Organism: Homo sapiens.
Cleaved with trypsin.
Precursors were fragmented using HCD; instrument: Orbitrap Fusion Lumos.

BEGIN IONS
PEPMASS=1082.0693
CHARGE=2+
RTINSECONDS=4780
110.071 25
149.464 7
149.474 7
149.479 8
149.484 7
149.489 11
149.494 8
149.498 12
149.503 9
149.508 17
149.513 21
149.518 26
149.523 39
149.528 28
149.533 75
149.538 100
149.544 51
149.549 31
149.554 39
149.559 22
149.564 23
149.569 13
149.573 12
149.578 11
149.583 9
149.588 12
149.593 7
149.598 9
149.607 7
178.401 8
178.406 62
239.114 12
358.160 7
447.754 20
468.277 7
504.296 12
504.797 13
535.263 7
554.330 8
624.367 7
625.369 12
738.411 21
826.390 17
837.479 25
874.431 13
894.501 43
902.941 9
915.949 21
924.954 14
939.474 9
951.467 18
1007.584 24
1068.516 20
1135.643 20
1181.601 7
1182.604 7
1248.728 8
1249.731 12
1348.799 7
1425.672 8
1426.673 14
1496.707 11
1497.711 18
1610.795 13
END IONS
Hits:
1. [+304.2071]-YNEDLELEDAIHTAIL: 0.70
Neutral mass: 2162.124 Da
Ion assignments:
mz,ion
110.071,immonium H
1068.516,b6
1497.711,b10 M+1
951.467,b14-NH3²⁺
826.390,b4
1496.707,b10
939.474,b5
554.330,y5
1425.672,b9
468.277,b1
1182.604,b7 M+1
1181.601,b7